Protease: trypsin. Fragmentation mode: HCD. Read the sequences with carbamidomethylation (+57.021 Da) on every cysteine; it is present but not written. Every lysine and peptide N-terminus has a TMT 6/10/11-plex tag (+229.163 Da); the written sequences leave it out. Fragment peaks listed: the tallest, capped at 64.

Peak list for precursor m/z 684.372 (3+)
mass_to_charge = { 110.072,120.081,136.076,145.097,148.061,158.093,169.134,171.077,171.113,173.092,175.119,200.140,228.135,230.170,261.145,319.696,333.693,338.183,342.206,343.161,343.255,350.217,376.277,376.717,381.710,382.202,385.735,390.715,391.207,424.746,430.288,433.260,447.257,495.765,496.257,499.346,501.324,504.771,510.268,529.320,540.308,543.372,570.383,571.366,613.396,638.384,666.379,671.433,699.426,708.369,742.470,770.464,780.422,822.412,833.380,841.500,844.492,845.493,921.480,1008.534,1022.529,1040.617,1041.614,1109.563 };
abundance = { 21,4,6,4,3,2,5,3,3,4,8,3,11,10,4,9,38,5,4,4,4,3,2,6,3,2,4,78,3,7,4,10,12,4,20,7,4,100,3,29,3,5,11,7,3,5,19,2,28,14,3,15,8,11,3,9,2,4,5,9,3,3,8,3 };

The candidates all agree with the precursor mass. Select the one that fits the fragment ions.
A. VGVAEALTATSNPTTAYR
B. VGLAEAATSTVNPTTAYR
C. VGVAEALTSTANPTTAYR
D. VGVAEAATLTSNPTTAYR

Candidate B.

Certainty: very high, 99%
Assigned peaks: 136.076 (imm(Y)); 158.093 (y1-17); 175.119 (y1); 230.170 (tag ion); 338.183 (y2); 343.161 (int(AEAA)); 391.207 (y3-18); 499.346 (b3); 510.268 (y4); 570.383 (b4); 671.433 (a5); 699.426 (b5); 708.369 (y6); 742.470 (a6); 770.464 (b6); 822.412 (y7); 841.500 (b7); 921.480 (y8); 1022.529 (y9); 1109.563 (y10)